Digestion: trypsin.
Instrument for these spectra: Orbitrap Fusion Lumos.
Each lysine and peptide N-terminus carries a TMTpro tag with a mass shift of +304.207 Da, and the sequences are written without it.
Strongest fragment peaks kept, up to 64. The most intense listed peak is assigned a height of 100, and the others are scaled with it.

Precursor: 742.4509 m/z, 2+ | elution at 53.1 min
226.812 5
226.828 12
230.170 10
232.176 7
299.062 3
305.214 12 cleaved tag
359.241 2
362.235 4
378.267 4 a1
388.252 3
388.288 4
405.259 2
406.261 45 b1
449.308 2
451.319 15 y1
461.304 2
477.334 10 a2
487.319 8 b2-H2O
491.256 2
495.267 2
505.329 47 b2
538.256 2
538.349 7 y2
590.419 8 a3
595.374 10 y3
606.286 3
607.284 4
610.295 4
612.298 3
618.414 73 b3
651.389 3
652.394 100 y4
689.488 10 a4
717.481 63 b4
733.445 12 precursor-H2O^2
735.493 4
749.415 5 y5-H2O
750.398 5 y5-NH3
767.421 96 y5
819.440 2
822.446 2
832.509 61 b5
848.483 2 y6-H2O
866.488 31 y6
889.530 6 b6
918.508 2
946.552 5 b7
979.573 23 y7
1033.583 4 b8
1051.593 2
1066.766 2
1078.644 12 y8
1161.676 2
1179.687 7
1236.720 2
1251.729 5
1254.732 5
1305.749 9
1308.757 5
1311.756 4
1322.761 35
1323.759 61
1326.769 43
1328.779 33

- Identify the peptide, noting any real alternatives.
  TVLVN[+0.9840]GGSK (confident)

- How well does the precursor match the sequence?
  Using the theoretical m/z of 742.4524, one obtains an error of -2.0 ppm.

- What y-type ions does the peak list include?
  y1, y2, y3, y4, y5, y6, y7 and y8.

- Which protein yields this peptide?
  Aspartate aminotransferase (aspC, Q6MQ59), residues 232 to 240.

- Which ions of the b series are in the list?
  b1, b2, b3, b4, b5, b6, b7 and b8.